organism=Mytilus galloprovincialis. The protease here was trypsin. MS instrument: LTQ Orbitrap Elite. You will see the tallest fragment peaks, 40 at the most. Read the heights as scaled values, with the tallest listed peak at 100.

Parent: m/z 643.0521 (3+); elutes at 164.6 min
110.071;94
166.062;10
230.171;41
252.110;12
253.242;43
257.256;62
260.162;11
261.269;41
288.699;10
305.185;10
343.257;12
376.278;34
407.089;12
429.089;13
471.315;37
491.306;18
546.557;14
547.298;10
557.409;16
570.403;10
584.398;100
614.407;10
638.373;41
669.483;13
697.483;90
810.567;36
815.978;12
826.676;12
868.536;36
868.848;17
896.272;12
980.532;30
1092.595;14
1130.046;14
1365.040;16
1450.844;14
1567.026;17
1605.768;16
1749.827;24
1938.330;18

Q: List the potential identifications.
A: [+229.1629]-GIALLIHNEVFDK[+229.1629]
Posterior probability: 0.98

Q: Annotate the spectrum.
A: {"immonium H": 110.071, "cleaved tag": 230.171, "internal HN": 252.110, "y1": 376.278, "b3": 471.315, "y2": 491.306, "b4": 584.398, "y3": 638.373, "b5": 697.483, "b6": 810.567, "y6": 980.532}

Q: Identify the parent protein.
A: Caspase 7 (MGAL_10B044997, A0A8B6C1F6), residues 30 to 42; the same sequence is also encoded elsewhere (other genes: 2).